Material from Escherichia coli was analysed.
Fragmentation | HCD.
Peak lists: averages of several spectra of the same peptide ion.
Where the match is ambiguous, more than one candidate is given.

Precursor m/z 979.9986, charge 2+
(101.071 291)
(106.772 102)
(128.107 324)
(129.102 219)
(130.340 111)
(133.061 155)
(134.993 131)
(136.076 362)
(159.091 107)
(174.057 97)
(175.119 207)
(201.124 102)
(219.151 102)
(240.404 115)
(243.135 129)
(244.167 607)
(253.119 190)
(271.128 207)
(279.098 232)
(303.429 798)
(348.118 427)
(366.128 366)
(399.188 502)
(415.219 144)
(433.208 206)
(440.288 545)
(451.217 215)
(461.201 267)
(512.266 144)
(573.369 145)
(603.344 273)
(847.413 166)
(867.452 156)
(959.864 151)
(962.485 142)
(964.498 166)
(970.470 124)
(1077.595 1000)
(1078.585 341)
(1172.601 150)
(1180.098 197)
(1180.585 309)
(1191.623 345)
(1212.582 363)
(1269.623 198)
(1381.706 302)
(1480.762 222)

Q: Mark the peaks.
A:
mz,ion
244.167,y2 +PK
440.288,y4 +PV
603.344,y5 +Y
867.452,y7 +TY
1077.595,y9 +PI
1191.623,y10 +N
1381.706,y11 +W(+3.99)
1480.762,y12 +V
279.098,b2 +YD
366.128,b3 +S
129.102,y1-18
348.118,b3-18
461.201,b4-18
201.124,internal SI
415.219,internal DSIV
136.076,imm. Y
159.091,imm. W
1078.585,y9 M+1

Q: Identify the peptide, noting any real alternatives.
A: YDSIVW(+3.99)NPITYYPVPK
Probability: 99%
Also possible: none close

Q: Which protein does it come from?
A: Uncharacterized lipoprotein YdcL (ydcL, P64451), residues 65 to 80.

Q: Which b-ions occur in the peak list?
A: b2 and b3.